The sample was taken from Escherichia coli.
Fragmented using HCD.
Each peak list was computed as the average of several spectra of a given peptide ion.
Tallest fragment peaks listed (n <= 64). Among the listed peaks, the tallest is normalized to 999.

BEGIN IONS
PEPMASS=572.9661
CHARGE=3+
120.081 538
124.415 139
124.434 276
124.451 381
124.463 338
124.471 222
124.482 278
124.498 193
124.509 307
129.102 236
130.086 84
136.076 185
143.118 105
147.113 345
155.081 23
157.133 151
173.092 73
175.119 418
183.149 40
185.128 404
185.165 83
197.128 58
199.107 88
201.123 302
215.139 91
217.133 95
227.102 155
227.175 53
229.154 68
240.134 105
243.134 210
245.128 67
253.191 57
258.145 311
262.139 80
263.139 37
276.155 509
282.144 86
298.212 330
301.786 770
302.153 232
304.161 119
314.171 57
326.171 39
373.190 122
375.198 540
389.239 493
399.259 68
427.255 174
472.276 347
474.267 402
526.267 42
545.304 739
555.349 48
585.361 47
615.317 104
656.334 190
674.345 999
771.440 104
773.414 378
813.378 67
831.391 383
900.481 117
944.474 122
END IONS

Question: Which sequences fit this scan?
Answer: IGMLAETDIVEAVAER, 99%

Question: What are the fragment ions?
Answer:
y1	175.119
y2	304.161
y3	375.198
y4	474.267
y5	545.304
y6	674.345
y7	773.414
b3	302.153
b6	615.317
b8	831.391
b9	944.474
y6-H2O	656.334
b8-H2O	813.378
a2	143.118
int LAE	314.171
int GMLA	373.190